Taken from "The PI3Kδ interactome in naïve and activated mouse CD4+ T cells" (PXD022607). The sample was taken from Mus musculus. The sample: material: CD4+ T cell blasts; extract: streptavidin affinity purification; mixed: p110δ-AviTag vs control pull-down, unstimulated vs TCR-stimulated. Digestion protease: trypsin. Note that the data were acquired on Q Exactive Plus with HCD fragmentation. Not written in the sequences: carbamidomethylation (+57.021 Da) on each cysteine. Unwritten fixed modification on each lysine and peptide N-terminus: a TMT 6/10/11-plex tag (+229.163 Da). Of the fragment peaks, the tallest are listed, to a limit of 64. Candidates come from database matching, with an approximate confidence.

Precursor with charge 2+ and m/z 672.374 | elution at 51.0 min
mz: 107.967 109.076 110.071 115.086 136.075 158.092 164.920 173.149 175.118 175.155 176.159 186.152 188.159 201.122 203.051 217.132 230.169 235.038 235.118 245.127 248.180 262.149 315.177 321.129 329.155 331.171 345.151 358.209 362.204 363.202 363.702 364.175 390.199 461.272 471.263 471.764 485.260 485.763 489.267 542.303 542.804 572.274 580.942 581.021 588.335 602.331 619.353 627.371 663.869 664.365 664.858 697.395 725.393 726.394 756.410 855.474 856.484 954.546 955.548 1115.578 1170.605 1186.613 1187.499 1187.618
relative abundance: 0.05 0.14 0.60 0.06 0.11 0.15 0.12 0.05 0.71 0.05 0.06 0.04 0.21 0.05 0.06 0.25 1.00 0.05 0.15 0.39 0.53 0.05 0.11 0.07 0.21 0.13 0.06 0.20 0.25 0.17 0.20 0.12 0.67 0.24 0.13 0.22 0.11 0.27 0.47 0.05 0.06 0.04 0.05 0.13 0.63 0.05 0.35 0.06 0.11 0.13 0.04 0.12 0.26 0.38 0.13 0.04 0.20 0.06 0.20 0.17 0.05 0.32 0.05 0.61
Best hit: CVVHPFLSR - near certain
Modified residues: only the fixed ones | Elemental formula: C58[13C]4H99N16[15N]O14S | Calculated monoisotopic mass: 1342.7383 Da | Explained intensity: 56% | Bond coverage: 7 of 8 | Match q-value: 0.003 | Species: Mus musculus | Residues the ladder does not order: P5-F6
Peak assignments:
230.169,whole tag
175.118,y1
390.199,b1
588.335,b3
110.071,imm. H
489.267,b2
245.127,int. PF
619.353,y5
725.393,b4
362.204,a1
217.132,int. PF-CO
461.272,a2
358.209,y3-NH3
363.202,b4++
235.118,int. HP
158.092,y1-NH3
756.410,y6
697.395,a4
485.260,b6++
954.546,y8
602.331,y5-NH3
262.149,y2
201.122,int. LS
855.474,y7